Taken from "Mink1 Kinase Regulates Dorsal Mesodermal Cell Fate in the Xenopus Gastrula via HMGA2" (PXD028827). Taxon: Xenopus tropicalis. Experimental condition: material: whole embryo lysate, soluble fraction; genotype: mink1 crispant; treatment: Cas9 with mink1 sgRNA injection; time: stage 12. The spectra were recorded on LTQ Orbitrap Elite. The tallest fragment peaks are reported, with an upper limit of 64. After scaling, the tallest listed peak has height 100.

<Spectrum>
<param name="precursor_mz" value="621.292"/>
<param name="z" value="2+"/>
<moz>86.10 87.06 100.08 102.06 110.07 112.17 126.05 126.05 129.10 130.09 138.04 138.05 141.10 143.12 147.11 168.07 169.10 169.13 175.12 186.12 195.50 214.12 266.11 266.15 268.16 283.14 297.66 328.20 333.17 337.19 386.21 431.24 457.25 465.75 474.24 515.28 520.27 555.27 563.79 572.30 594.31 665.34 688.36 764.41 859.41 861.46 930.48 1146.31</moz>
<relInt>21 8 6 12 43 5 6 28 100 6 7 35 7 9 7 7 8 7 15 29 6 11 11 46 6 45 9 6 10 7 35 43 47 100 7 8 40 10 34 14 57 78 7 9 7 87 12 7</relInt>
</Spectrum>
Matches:
1) NVS(ph)PVAHAPNR | high
Chemical formula: C49H81N18O18P | Bond coverage: 8 of 10 | Order not shown by the fragments: N1-V2, P9-N10
Peak annotations:
  465.75 y9-H3PO4++
  861.46 y8
  665.34 y6
  594.31 y5
  457.25 y4
  283.14 b3-H3PO4
  431.24 y8++
  110.07 Imm-H
  386.21 y3
  186.12 a2
  175.12 y1
  572.30 p-H3PO4++
  930.48 y9-H3PO4
  214.12 b2
  333.17 y6++
  764.41 y7
  297.66 y5++
  169.10 int. AP
  87.06 a1
  515.28 y10-H3PO4++
  141.10 int. AP-CO
  268.16 int. PVA